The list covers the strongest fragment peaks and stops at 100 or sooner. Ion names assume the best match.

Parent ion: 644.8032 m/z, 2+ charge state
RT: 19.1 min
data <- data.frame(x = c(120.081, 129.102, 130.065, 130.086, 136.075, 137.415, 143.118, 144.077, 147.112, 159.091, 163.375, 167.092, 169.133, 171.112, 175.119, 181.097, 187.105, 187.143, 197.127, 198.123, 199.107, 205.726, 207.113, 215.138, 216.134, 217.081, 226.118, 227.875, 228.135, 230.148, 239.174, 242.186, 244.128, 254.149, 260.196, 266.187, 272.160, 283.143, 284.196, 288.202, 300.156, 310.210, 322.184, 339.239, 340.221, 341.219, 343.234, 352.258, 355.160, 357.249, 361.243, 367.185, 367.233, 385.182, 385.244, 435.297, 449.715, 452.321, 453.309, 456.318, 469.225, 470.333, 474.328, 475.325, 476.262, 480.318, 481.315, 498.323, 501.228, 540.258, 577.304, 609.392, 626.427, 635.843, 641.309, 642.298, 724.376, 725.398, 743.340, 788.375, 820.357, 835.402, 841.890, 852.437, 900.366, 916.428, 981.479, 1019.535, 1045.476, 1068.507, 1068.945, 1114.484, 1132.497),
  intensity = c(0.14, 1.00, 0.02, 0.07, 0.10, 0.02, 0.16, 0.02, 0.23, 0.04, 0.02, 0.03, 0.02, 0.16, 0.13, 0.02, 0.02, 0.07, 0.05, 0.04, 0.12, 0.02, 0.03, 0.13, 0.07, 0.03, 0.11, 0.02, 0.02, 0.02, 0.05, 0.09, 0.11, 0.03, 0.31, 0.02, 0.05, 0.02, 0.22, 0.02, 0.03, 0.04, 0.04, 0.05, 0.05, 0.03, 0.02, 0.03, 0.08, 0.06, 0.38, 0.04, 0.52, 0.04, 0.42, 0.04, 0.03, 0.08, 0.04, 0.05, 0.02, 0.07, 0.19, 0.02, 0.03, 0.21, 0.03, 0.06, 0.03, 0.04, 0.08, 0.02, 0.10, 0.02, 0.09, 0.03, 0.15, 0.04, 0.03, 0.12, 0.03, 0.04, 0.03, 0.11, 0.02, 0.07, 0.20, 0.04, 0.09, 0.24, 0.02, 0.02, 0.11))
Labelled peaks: y1 175.119; y2 322.184; y3 469.225; y4 540.258; y5 641.309; y6 788.375; y7 916.428; y8 1045.476; y9 1132.497; b2 244.128; b4 501.228; b9 1114.484; y4-64 476.262; y5-64 577.304; y6-64 724.376; y7-64 852.437; y7-18(2+) 449.715; y8-64 981.479; y9-64 1068.507; b2-18 226.118; b3-18 355.160; a1 129.102; a2 216.134; Imm-F 120.081
Best match: [Carbamidomethyl]-VSEQFTAM[Oxidation]FR (prob. 0.90)
Molecular formula: C56H85N15O18S
Measured neutral mass: 1287.592 Da
Order taken from the database: none

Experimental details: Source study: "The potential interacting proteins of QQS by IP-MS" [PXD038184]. The biological material was derived from Arabidopsis thaliana. Sample conditions: material: anthers; time: flower stage 12-15; extract: immunoprecipitate. Proteolysis was carried out with trypsin. The instrument in this experiment was LTQ; ions were fragmented by HCD.